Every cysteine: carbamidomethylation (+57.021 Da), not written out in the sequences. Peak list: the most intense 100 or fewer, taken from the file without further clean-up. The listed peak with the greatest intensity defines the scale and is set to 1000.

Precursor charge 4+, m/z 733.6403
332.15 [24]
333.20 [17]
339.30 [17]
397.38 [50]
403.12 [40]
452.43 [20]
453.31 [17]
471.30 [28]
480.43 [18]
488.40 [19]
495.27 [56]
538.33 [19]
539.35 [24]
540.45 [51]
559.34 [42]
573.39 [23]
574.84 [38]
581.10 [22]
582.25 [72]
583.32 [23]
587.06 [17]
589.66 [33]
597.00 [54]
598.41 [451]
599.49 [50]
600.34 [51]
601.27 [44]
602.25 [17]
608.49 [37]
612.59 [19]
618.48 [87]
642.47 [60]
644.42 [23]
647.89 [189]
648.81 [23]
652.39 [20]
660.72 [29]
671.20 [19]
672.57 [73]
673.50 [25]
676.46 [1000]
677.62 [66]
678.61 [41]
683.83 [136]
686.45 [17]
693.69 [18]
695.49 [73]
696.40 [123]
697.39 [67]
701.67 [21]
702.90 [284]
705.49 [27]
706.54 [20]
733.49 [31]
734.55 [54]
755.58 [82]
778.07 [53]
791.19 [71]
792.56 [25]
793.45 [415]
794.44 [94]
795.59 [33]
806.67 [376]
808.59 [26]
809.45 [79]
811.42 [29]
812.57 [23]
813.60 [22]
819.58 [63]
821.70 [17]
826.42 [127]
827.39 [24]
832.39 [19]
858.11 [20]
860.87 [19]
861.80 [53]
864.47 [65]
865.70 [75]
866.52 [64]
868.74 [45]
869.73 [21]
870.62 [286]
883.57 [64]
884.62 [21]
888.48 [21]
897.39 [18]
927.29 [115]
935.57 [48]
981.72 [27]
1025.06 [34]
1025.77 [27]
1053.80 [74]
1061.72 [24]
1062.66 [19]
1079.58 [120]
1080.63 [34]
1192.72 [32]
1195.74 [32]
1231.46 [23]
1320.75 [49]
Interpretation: ELNNEILGPVIQFLGVPYAAPPTGEHR
Est. probability: 0.99
Modified residues: none
Mass error: +1.0 ppm
Explained intensity: 63%
Cleavages seen: 14 of 26
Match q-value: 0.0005
Order not fixed by the main ion series: E1-N4, P9-V10, F13-L14, P17-Y18, P22-R27
Interpreted peaks: y6 = 696.40, y7 +P = 793.45, y8 +A = 864.47, y9 +A = 935.57, y11 +PY = 1195.74, y11(2+) = 598.41, y12(2+) +V = 647.89, y13(2+) +G = 676.46, y15(2+) +FL = 806.67, y16(2+) +Q = 870.62, y17(2+) +I = 927.29, y17(3+) = 618.48, y19(2+) +PV = 1025.06, y19(3+) = 683.83, y20(3+) +G = 702.90, b4 = 471.30, b5 +E = 600.34, b7 +IL = 826.42, b8 +G = 883.57, b10 +PV = 1079.58, b11 +I = 1192.72, b12 +Q = 1320.75, b7-17 = 809.45, y6 13C = 697.39, y7 13C = 794.44, b7 13C = 827.39, b8 13C = 884.62

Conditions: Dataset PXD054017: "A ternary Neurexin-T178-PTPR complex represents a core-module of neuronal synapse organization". The study covers Mus musculus and Rattus norvegicus. Experimental condition: material: brain membrane fraction; genotype: HA-NLGN1 knock-in; treatment: affinity purification with anti-HA-NLGN1; method: Orbitrap Elite, CID top10. Digestion was done with trypsin. Expect fragment mass errors of up to 0.5 m/z.